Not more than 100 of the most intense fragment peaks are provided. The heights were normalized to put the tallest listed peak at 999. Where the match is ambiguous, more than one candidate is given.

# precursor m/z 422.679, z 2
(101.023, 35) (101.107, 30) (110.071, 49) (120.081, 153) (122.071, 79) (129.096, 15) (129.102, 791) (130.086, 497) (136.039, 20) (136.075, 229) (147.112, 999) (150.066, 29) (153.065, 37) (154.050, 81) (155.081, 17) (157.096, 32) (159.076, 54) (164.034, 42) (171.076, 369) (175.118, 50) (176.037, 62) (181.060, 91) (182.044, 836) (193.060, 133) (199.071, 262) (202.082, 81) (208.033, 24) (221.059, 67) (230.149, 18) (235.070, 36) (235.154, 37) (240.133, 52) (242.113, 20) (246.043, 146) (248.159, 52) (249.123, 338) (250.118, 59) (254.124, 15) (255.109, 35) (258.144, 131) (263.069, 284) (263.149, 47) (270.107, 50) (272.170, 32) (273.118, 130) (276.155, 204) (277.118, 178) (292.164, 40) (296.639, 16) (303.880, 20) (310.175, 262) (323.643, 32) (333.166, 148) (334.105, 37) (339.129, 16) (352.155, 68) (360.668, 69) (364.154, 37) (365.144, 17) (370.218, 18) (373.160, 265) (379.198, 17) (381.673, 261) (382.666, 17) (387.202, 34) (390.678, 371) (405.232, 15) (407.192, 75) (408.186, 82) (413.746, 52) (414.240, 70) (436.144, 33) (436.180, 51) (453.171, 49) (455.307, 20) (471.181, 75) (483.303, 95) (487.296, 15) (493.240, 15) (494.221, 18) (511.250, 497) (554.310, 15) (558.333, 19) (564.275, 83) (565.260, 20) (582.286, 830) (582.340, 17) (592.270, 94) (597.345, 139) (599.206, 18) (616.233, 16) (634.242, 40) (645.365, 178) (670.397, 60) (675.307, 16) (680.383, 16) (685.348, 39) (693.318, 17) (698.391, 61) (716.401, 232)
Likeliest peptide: DM[+15.9949]ASNYK (confidence 95%)
Mods: oxidation on M2; Calculated mass: 843.3433 Da; Backbone bonds with an ion: 4 of 6; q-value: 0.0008; Protein match: Myoglobin (MB, P02144); Organism: Homo sapiens
Peaks accounted for: {"147.112": "y1", "310.175": "y2", "511.250": "y4", "582.286": "y5", "263.069": "b2", "334.105": "b3", "129.102": "y1-H2O", "130.086": "y1-NH3", "292.164": "y2-H2O", "407.192": "y3-NH3", "493.240": "y4-H2O", "494.221": "y4-NH3", "564.275": "y5-H2O", "565.260": "y5-NH3", "199.071": "b2-CH4SO", "270.107": "b3-CH4SO", "471.181": "b5-CH4SO", "634.242": "b6-CH4SO", "390.678": "parent-CH4SO++", "255.109": "ASN-H2O internal", "273.118": "ASN internal", "365.144": "SNY internal", "436.180": "ASNY internal", "101.107": "immonium K", "136.075": "immonium Y"}
Looks chimeric with: NRVINTK, charge 2, m/z 422.75; its peaks: y2 248.159, b3 370.218, b4 483.303, b5 597.345, b6 698.391

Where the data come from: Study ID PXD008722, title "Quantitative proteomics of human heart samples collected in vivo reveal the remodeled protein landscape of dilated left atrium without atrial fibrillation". The sample under study is from Homo sapiens. Sample conditions: material: right atrium biopsy; clinical group: mitral valve regurgitation; fraction: 3. Digestion of the proteins employed trypsin. MS2 spectra: HCD, acquired on Q Exactive.